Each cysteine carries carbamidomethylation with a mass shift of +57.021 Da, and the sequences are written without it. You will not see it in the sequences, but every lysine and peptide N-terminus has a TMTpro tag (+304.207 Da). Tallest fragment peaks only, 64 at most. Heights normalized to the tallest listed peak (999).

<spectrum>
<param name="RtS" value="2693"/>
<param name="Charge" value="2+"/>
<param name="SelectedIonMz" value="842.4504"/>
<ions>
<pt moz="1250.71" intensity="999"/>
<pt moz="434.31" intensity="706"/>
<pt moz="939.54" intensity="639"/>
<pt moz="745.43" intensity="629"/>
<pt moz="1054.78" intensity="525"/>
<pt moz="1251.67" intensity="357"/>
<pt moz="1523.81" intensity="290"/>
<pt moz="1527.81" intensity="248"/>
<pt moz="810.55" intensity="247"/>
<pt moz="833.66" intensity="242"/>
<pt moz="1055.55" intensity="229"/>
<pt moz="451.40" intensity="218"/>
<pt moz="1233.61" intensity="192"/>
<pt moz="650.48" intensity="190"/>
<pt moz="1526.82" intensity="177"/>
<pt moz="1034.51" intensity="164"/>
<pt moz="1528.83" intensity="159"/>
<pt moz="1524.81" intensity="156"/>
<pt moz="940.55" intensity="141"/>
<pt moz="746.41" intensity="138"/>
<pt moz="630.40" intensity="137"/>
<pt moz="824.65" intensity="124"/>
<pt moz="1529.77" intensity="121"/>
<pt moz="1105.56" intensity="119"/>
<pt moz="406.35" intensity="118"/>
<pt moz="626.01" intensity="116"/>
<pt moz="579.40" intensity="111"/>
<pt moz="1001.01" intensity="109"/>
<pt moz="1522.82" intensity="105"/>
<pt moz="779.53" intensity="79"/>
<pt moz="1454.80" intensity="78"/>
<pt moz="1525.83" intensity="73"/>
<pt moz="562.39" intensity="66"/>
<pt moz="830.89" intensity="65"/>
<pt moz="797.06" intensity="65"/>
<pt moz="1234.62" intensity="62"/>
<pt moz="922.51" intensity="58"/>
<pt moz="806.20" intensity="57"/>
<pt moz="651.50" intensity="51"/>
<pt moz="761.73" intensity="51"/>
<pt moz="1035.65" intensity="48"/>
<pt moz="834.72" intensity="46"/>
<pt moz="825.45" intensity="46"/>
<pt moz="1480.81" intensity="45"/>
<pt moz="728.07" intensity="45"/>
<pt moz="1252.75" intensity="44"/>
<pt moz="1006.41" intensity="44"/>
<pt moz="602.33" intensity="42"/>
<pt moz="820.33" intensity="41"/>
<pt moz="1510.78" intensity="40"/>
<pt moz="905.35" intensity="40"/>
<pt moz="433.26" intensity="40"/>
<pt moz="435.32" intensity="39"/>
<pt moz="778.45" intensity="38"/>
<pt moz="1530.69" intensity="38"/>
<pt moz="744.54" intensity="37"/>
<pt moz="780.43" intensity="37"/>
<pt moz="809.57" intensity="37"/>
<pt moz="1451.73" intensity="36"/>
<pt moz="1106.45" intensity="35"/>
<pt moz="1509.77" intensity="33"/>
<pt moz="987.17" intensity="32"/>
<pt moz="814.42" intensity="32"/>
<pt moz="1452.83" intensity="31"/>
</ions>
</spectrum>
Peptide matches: {"EPVDCEAQK": "99%"}
Calculated mass: 1682.8795 Da | Cleavages seen: 7 of 8 | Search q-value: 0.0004 | Protein match: Calsyntenin-3 (Clstn3, Q8R553) | Location: 95-103 | Measured neutral mass: 1682.886 Da
Peak identities: y1+ at 451.40, y2+ at 579.40, y3+ at 650.48, y4+ at 779.53, y5+ at 939.54, y6+ at 1054.78, y8+ at 1250.71, y8++ at 626.01, b1+ at 434.31, b3+ at 630.40, b4+ at 745.43, b5+ at 905.35, b6+ at 1034.51, b7+ at 1105.56, b8+ at 1233.61, y1-H2O+ at 433.26, y2-NH3+ at 562.39, y5-NH3+ at 922.51, a1+ at 406.35, a3+ at 602.33, p-H2O++ at 833.66, b1+ 13C at 435.32, y3+ 13C at 651.50, b4+ 13C at 746.41, y4+ 13C at 780.43, y5+ 13C at 940.55, b6+ 13C at 1035.65, b7+ 13C at 1106.45, b8+ 13C at 1234.62, y8+ 13C at 1251.67

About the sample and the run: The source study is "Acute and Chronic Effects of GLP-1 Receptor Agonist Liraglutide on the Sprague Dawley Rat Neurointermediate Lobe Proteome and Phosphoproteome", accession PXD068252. The origin of the sample is Rattus norvegicus. Trypsin digestion, TMTpro 16-plex labelling, high pH reversed-phase fractionation (20 fractions), optional TiO2/FeNTA phosphopeptide enrichment, nano-LC-MS/MS on Orbitrap Fusion Lumos. Sample details: material: neurointermediate lobe of pituitary; strain: Sprague Dawley; fraction: 10. The digest was prepared with trypsin. Instrument: Orbitrap Fusion Lumos (fragmentation by CID). Fragment masses are of low resolution, good to about 0.5 m/z.